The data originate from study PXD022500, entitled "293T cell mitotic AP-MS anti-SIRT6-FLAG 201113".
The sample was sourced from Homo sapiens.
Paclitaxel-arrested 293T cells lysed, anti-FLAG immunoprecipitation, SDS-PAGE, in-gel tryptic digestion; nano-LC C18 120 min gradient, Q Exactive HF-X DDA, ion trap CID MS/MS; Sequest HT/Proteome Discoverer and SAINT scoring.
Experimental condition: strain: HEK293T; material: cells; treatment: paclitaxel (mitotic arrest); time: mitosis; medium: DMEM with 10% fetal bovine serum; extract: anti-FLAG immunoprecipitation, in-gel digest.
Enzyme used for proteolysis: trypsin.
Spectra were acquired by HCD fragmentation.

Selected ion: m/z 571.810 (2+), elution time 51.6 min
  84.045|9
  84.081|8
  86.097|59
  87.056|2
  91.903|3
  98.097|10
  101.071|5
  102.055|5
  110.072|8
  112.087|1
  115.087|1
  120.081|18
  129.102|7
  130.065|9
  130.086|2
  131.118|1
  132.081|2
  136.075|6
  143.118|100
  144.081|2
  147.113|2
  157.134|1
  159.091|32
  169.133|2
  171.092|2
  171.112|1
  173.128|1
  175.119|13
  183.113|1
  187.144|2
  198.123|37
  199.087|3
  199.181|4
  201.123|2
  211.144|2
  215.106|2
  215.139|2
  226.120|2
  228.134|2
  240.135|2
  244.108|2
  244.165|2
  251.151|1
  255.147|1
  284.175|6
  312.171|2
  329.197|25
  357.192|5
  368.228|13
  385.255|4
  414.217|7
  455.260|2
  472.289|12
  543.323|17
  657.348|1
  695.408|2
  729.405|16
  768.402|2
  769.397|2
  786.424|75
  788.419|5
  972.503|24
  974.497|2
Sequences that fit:
#1 (cam)-LWGWASPLR [85%]
Mods: carbamidomethylation on the N-terminus
Calculated monoisotopic mass: 1141.6033 Da
From protein: Activating signal cointegrator 1 complex subunit 3 (ASCC3, Q8N3C0)
Protein positions: 1120-1128
Organism: Homo sapiens
Observed mass: 1141.605 Da
Matched peaks:
86.097,L/I immonium
112.087,R-NH3 immonium
143.118,a1
159.091,W immonium
171.112,b1
175.119,y1
211.144,internal PL
228.134,y4-NH3²⁺
244.108,internal WG
329.197,a2
357.192,b2
368.228,y3-NH3
385.255,y3
414.217,b3
455.260,y4-NH3
472.289,y4
543.323,y5
729.405,y6
769.397,y7-NH3
786.424,y7
972.503,y8